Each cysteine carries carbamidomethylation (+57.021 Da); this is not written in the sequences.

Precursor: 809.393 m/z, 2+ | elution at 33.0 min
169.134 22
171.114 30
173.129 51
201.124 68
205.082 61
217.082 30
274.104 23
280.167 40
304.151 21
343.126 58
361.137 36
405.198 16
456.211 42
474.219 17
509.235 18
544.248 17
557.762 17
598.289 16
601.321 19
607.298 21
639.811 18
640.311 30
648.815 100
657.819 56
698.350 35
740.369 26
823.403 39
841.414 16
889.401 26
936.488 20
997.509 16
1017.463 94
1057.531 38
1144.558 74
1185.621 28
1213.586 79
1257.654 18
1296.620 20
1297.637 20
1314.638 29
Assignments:
m/z 205.082: y2
m/z 304.151: y3
m/z 405.198: y4
m/z 601.321: y6
m/z 1057.531: y10
m/z 1144.558: y11
m/z 1257.654: y12
m/z 217.082: b2
m/z 274.104: b3
m/z 361.137: b4
m/z 474.219: b5
m/z 889.401: b9
m/z 1017.463: b10
m/z 509.235: b10^2
m/z 557.762: b11^2
m/z 1213.586: b12
m/z 607.298: b12^2
m/z 1314.638: b13
m/z 657.819: b13^2
m/z 343.126: b4-H2O
m/z 456.211: b5-H2O
m/z 598.289: b12-H2O^2
m/z 1296.620: b13-H2O
m/z 648.815: b13-H2O^2
m/z 698.350: b14-H2O^2
m/z 171.114: internal VA
m/z 173.129: internal SI-CO
m/z 201.124: internal SI
Best match: TDGSISGDRQPVTVAD
Chance of being right: 99%
Molecular formula: C65H108N20O28
Monoisotopic mass: 1616.7642 Da
Matched intensity: 79%
Source protein: RNA-binding protein FXR2 (FXR2, P51116)
Position in protein: 598-613
Taxon: Homo sapiens
Measured neutral mass: 1616.771 Da
Order taken from the database: T1-D2, G7-R9, A15-D16

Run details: The analysed material came from Homo sapiens. These are HCD spectra.